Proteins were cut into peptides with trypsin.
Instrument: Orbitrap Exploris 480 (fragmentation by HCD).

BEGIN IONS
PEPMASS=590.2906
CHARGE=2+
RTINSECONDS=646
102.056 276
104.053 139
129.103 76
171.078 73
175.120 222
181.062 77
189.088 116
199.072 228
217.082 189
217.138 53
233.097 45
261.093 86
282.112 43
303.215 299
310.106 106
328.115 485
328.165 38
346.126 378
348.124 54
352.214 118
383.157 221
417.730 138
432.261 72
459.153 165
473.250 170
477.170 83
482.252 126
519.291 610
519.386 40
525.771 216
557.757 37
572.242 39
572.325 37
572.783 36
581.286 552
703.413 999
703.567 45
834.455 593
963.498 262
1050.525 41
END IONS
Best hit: ESEMLASEKR
Conf.: very high
Calculated monoisotopic mass: 1178.5601 Da; Error: +5.5 ppm; Explained intensity: 88%; Protein match: Ribonuclease Y (rny, A0A4P6HP30); Measured neutral mass: 1178.567 Da; Residues the ladder does not order: L5-A6
Ion assignments:
a1+ 102.06
M immonium 104.05
y1+ 175.12
a2+ 189.09
b2-H2O+ 199.07
b2+ 217.08
int EM-CO 233.10
int EM 261.09
y2+ 303.22
b3-H2O+ 328.12
b3+ 346.13
int SEM 348.12
y6++ 352.21
y7++ 417.73
y3+ 432.26
b4-H2O+ 459.15
y8-H2O++ 473.25
b4+ 477.17
y8++ 482.25
y4+ 519.29
y9++ 525.77
b5-H2O+ 572.24
precursor-H2O++ 581.29
y6+ 703.41
y7+ 834.46
y8+ 963.50
y9+ 1050.53